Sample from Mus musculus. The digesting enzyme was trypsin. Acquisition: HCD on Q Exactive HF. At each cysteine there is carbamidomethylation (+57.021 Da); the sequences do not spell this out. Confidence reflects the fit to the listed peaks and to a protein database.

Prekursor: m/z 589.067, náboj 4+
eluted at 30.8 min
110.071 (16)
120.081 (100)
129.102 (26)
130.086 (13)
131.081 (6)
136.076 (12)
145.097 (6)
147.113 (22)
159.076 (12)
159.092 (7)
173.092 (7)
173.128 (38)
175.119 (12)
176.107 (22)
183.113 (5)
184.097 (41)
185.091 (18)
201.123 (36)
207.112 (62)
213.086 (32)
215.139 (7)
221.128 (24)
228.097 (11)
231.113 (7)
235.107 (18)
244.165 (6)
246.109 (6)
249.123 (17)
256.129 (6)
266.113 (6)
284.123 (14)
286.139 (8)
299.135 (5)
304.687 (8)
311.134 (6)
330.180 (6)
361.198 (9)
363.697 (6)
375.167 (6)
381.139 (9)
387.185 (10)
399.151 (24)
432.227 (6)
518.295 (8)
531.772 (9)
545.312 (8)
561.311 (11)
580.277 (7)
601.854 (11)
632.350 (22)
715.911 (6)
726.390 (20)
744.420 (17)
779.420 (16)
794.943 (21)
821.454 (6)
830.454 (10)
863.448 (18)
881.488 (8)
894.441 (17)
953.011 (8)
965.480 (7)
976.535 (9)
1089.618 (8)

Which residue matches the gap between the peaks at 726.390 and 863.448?
The spacing comes out at 137.058. That corresponds to histidine (H), residue mass 137.059.

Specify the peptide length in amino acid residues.
Residue count: 22.

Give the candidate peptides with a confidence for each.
{"ISFTGSTATGK(+100.02)ILLHHAANSVK": 0.99}

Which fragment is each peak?
120.081 F immonium | 207.112 int(SF-CO) | 173.128 a_2 | 201.123 b_2 | 129.102 y_1-H2O | 221.128 int(FT-CO) | 147.113 y_1 | 794.943 y_14++ | 726.390 y_7 | 863.448 y_8 | 235.107 int(SF) | 249.123 int(FT) | 744.420 y_13++ | 110.071 H immonium | 130.086 y_1-NH3 | 159.076 int(TG) | 228.097 int(TGS-H2O) | 601.854 y_11++ | 387.185 int(TGK(+100.02)) | 976.535 y_9 | 953.011 y_18++ | 286.139 int(GK(+100.02)) | 1089.618 y_10 | 545.312 y_10++ | 518.295 y_5 | 231.113 int(FT-H2O) | 173.092 int(TA) | 432.227 y_8++ | 246.109 int(TGS) | 715.911 y_12++ | 145.097 int(TA-CO) | 330.180 b_3-H2O | 131.081 int(TG-CO) | 363.697 y_7++ | 821.454 y_15-H2O++ | 183.113 b_2-H2O

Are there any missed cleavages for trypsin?
No missed sites.

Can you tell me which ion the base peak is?
The identity of the m/z 120.081 peak is F immonium: the immonium ion of phenylalanine.